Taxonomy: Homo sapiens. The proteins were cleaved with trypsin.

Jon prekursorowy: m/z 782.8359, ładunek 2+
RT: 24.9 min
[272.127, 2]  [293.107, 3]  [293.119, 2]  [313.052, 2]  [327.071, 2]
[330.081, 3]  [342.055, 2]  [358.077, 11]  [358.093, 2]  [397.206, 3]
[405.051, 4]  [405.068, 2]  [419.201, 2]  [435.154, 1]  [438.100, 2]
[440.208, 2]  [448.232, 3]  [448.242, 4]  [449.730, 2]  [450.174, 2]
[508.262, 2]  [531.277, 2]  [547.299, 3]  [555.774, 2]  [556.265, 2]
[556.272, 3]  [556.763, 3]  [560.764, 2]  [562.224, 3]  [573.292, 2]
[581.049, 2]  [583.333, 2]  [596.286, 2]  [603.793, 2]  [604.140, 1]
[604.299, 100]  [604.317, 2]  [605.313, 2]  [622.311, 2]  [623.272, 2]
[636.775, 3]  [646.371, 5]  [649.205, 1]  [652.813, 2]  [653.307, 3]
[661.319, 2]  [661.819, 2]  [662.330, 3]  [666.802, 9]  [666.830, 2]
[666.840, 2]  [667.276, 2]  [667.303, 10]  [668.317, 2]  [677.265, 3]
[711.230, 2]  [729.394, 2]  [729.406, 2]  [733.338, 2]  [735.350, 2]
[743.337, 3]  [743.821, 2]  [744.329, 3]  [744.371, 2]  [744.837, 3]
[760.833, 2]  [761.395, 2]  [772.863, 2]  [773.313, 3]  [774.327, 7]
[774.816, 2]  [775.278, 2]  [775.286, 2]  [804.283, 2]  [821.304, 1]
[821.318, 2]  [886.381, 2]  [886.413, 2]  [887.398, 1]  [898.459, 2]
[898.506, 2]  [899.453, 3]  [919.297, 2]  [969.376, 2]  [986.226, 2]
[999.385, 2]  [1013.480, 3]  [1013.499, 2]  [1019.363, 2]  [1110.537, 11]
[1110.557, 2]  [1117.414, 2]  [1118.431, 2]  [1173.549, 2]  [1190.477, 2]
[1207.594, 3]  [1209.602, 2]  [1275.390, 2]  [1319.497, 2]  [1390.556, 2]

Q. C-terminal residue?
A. That is arginine (R).

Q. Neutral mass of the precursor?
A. The expression (m/z − 1.00728) × 2 evaluates to 1563.657 Da.

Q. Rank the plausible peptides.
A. Y[+79.9663]NPPDHDVVAMAR
Confidence in the match: firm

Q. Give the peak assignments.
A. a2 (330.081); b2 (358.077); b3-NH3 (438.100); y4 (448.232); y8++ (449.730); y5 (547.299); y10++ (555.774); y10++ M+1 (556.272); int(PPDHD) (562.224); y11++ (604.299); y6 (646.371); b5-H2O (649.205); y12-NH3++ (652.813); y12++ (661.319); y12++ M+1 (661.819); y7-NH3 (744.371); y7 (761.395); precursor-NH3++ (774.327); b6 (804.283); y8 (898.459); b7 (919.297); y9 (1013.480); y10 (1110.537); b9 (1117.414); y11 (1207.594); b11 (1319.497); b12 (1390.556)

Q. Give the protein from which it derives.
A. Bromodomain-containing protein 2 (BRD2, P25440), residues 428 to 440.

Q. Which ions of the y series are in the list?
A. y4, y5, y6, y7, y8, y9, y10, y11 and y12.

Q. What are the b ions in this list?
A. b2, b6, b7, b9, b11 and b12.